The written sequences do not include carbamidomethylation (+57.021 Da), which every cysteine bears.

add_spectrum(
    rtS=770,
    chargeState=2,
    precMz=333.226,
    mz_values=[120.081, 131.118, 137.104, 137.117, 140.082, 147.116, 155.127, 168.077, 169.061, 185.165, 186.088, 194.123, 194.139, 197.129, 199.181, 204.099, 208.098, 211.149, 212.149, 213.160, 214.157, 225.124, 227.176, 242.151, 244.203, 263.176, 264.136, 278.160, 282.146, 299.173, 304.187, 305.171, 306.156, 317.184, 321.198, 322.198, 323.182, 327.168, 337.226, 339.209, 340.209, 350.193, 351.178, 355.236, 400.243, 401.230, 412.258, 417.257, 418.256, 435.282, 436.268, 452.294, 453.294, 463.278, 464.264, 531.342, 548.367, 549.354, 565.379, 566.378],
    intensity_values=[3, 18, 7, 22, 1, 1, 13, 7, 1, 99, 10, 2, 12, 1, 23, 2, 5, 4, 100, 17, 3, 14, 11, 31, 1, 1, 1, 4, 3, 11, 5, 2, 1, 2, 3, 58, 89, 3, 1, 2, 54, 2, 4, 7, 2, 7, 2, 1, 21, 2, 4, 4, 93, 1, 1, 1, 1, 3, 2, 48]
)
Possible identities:
#1 AGLVIGK(+8) - 0.90
Formula: C24[13C]6H56N6[15N]2O8
Monoisotopic mass: 664.4363 Da
Bonds covered: 3 of 6
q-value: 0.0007
Neutral mass: 664.437 Da
Ions assigned: y1-H2O (137.12); y1 (155.13); y2-H2O (194.14); y2 (212.15); a3 (214.16); b3 (242.15)

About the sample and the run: Species sampled: Homo sapiens. The proteins underwent trypsin digestion. Precursors were fragmented using HCD; instrument: Orbitrap Fusion Lumos.